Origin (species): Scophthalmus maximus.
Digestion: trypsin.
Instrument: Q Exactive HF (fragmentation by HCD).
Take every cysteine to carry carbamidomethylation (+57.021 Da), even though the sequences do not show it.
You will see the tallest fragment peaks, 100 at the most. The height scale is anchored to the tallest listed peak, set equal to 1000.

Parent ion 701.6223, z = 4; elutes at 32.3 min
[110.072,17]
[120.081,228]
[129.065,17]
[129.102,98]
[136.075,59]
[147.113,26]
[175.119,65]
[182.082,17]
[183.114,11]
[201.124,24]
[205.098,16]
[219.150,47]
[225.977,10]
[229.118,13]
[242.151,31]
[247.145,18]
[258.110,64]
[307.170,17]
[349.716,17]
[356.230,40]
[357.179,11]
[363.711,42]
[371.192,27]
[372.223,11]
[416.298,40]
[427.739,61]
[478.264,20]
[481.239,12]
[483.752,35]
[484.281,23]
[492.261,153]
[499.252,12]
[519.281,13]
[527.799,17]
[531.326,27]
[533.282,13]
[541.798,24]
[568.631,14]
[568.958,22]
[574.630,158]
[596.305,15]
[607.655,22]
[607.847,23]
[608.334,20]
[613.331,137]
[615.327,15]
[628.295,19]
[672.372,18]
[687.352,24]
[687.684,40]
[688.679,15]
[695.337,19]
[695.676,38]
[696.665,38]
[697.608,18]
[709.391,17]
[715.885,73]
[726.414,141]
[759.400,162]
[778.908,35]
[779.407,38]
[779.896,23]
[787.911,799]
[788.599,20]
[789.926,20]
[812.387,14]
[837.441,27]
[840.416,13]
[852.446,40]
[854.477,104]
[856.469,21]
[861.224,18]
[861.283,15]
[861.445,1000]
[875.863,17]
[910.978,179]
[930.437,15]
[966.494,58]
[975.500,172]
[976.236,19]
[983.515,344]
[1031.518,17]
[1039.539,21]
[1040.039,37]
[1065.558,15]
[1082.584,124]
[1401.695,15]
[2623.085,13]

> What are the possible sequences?
KVQQELQEVFGSSERPVTTEDLKR
Posterior probability: 99%

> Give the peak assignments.
- 120.08: imm. F
- 175.12: y1
- 183.11: int VT-H2O
- 201.12: int VT
- 205.10: int FG
- 219.15: int VF-CO
- 229.12: int EV
- 242.15: int LQ
- 247.15: int VF
- 258.11: int QE
- 307.17: b5(2+)
- 356.23: b3
- 357.18: int QEV
- 363.71: b6(2+)
- 371.19: int QEL
- 416.30: y3
- 427.74: b7(2+)
- 483.75: b8-NH3(2+)
- 492.26: b8(2+)
- 499.25: int QQEL
- 531.33: y4
- 533.28: b9-NH3(2+)
- 541.80: b9(2+)
- 574.63: y15(3+)
- 596.31: b5-NH3
- 607.66: y16(3+)
- 607.85: y10(2+)
- 613.33: b5
- 615.33: b10(2+)
- 672.37: y11(2+)
- 687.35: b12(2+)
- 709.39: b6-NH3
- 715.89: y12(2+)
- 726.41: b6
- 759.40: y13(2+)
- 778.91: y14-H2O(2+)
- 779.41: y14-H2O(2+) 13C
- 787.91: y14(2+)
- 837.44: b7-NH3
- 852.45: y15-H2O(2+)
- 854.48: b7
- 861.45: y15(2+)
- 910.98: y16(2+)
- 966.49: b8-NH3
- 975.50: y17(2+)
- 983.52: b8
- 1039.54: y18(2+)
- 1040.04: y18(2+) 13C
- 1065.56: b9-NH3
- 1082.58: b9

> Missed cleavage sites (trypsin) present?
2 altogether: after K1 and K23.